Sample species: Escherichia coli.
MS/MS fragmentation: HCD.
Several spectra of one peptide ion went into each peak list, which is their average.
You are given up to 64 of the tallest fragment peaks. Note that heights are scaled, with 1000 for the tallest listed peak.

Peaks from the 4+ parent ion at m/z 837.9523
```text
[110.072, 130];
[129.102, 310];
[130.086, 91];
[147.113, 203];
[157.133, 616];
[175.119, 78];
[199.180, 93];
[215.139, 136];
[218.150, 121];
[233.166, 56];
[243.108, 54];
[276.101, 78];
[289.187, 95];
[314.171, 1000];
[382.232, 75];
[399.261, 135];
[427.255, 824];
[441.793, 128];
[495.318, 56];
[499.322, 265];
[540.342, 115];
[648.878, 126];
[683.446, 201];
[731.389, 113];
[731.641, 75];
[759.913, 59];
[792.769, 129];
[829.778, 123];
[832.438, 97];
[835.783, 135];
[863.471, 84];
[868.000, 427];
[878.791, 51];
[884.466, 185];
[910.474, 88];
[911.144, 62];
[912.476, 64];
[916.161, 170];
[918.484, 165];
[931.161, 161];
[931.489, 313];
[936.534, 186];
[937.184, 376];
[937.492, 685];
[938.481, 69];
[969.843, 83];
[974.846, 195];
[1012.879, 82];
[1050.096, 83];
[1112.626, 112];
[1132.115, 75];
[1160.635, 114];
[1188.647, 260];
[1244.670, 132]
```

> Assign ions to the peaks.
H immonium at 110.072, y1-18 at 129.102, y1-17 at 130.086, y1 at 147.113, a2 at 157.133, y2 at 218.150, QGG internal at 243.108, M(ox)Q internal at 276.101, y3 at 289.187, b3 at 314.171, a4 at 399.261, b4 at 427.255, y9^2 at 441.793, y5 at 499.322, b5 at 540.342, y13^2 at 648.878, y7 at 683.446, y23^3 at 792.769, y17^2 at 868.000, y25^3 at 884.466, y18^2 at 936.534, y28^3 at 974.846, y20^2 at 1050.096, y11 at 1112.626, y23^2 at 1188.647

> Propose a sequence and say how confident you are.
1. AIELLGTM(ox)QGGYNIHPLIDALDDAKLAPIAAK	99%

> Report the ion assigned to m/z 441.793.
Assignment for m/z 441.793: y9^2, i.e. the last 9 residues (AKLAPIAAK), charge 2+.